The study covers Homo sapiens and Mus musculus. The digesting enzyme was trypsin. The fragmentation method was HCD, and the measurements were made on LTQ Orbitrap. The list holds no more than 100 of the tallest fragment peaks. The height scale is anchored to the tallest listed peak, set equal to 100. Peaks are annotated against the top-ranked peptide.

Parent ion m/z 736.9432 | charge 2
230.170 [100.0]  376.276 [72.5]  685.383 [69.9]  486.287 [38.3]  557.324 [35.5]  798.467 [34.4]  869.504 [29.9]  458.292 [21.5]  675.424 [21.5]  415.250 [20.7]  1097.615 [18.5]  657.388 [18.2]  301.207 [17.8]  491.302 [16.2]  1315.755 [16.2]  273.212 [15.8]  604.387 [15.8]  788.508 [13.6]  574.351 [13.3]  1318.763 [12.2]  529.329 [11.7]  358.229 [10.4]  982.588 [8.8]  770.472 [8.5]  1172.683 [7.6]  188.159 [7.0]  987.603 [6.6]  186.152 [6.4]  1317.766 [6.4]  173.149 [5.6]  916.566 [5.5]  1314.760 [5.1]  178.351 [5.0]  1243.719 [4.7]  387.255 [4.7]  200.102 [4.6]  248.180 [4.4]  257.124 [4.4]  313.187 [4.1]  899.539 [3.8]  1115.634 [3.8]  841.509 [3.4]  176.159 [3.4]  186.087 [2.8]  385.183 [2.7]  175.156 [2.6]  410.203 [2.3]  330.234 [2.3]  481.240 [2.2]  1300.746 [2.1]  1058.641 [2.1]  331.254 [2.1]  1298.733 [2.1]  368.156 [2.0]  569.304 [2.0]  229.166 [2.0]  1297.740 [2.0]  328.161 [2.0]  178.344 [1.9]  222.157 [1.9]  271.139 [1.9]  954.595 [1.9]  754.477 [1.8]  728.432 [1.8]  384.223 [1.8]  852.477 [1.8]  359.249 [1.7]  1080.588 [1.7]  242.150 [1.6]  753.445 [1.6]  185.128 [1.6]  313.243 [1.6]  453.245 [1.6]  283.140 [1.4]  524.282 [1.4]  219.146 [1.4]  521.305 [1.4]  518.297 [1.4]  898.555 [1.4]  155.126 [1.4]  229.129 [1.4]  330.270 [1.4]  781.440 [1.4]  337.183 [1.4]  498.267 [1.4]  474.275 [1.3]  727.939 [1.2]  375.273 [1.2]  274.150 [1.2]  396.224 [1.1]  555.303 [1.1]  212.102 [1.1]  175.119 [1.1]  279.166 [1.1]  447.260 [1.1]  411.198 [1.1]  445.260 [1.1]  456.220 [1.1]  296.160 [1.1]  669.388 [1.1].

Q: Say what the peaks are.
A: 376.276 [y1 +K[+229.1629]] | 491.302 [y2 +D] | 604.387 [y3 +L] | 675.424 [y4 +A] | 788.508 [y5 +L] | 916.566 [y6 +Q] | 987.603 [y7 +A] | 1058.641 [y8 +A] | 1172.683 [y10 +GG] | 301.207 [b1 +[+229.1629]-A] | 358.229 [b2 +G] | 415.250 [b3 +G] | 486.287 [b4 +A] | 557.324 [b5 +A] | 685.383 [b6 +Q] | 798.467 [b7 +L] | 869.504 [b8 +A] | 982.588 [b9 +L] | 1097.615 [b10 +D] | 359.249 [y1-NH3] | 474.275 [y2-NH3] | 898.555 [y6-H2O] | 899.539 [y6-NH3] | 781.440 [b7-NH3] | 852.477 [b8-NH3] | 1080.588 [b10-NH3] | 273.212 [a1] | 330.234 [a2] | 387.255 [a3] | 458.292 [a4] | 529.329 [a5] | 657.388 [a6] | 770.472 [a7] | 841.509 [a8] | 954.595 [a9] | 727.939 [parent-H2O++] | 728.432 [parent-NH3++] | 185.128 [internal LA] | 186.087 [internal GGA] | 200.102 [internal AQ] | 242.150 [internal QL] | 257.124 [internal GGAA] | 271.139 [internal AAQ] | 313.187 [internal AQL] | 328.161 [internal GAAQ] | 384.223 [internal AAQL] | 230.170 [whole tag]

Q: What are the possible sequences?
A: [+229.1629]-AGGAAQLALDK[+229.1629], high, 99%